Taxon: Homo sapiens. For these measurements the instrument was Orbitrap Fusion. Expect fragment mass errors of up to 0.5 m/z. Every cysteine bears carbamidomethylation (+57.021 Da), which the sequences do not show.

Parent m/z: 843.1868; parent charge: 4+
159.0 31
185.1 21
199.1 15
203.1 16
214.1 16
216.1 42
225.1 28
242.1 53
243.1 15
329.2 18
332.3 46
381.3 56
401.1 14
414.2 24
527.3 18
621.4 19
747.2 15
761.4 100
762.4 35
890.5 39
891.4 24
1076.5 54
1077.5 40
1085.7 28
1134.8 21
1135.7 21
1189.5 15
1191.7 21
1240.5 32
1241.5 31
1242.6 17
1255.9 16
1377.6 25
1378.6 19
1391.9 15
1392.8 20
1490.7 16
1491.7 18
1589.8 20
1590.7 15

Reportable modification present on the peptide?
Yes, a heavy SILAC label on R29.

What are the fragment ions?
m/z 185.1: y1+ +R[Label:13C(6)15N(4)]
m/z 414.2: y3+ +TQ
m/z 527.3: y4+ +I
m/z 761.4: y6+ +PH
m/z 381.3: y6++
m/z 890.5: y7+ +E
m/z 1076.5: y8+ +W
m/z 1189.5: y9+ +L
m/z 1377.6: y11+ +ST
m/z 1490.7: y12+ +L
m/z 1589.8: y13+ +V
m/z 1085.7: y18++
m/z 1134.8: y19++ +V
m/z 1191.7: y20++ +L
m/z 1255.9: y21++ +Q
m/z 1391.9: y24++ +SGQ
m/z 242.1: b2+ +LQ
m/z 329.2: b3+ +S
m/z 1240.5: b22++
m/z 225.1: b2-NH3+
m/z 214.1: a2+
m/z 159.0: Imm-W
m/z 762.4: y6+ isotope
m/z 891.4: y7+ isotope
m/z 1077.5: y8+ isotope
m/z 1378.6: y11+ isotope
m/z 1491.7: y12+ isotope
m/z 1590.7: y13+ isotope

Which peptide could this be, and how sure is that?
LQSQMSGQQLVEQSHVVLSTLWEPHITQR[Label:13C(6)15N(4)]
Match confidence: confident
Other contenders: nothing close

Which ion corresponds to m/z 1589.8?
The signal at m/z 1589.8 corresponds to y13+, namely the last 13 residues (VLSTLWEPHITQR), charge 1+.

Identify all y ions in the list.
y1, y3, y4, y6, y7, y8, y9, y11, y12, y13, y18, y19, y20, y21 and y24.